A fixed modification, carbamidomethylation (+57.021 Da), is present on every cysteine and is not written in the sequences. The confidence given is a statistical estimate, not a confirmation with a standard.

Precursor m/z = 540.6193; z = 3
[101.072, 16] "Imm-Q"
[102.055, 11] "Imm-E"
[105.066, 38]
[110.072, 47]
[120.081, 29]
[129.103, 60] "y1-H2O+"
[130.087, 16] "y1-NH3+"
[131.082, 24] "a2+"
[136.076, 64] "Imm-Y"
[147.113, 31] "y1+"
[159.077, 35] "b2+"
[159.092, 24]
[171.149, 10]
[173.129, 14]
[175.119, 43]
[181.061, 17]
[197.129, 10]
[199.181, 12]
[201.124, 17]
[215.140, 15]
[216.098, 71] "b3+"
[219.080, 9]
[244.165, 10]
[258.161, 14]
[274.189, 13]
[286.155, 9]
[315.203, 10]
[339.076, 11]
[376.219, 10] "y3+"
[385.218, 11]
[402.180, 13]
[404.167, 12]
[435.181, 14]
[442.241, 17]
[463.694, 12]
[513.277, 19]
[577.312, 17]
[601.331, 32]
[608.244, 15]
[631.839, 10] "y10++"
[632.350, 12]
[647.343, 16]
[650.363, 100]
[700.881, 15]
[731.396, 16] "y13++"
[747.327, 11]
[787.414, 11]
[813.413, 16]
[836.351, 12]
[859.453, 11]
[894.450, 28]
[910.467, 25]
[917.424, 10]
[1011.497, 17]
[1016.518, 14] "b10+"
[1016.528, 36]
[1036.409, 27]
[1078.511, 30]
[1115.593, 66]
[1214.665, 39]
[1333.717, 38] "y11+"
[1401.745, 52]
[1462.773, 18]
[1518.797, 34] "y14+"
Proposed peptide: TGGAAYLRPEEVTQK
Reliability: firm, 99%
Molecular formula: C70H114N20O24
Share of listed intensity explained: 30%
Protein match: Nrap protein domain-containing protein (Tb10.389.0280, Q388S9)
Observed mass: 1618.836 Da
Stretches of unproven order: Y6-E10, E11-V12, T13-Q14

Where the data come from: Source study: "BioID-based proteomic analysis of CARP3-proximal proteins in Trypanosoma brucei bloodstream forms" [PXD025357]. Source species: Trypanosoma brucei. Experimental condition: material: cells; time: bloodstream form. The protein sample was treated with trypsin for digestion. Data acquired on Q Exactive. Fragment m/z values are singly charged equivalents where a charge could be assigned, and as recorded otherwise.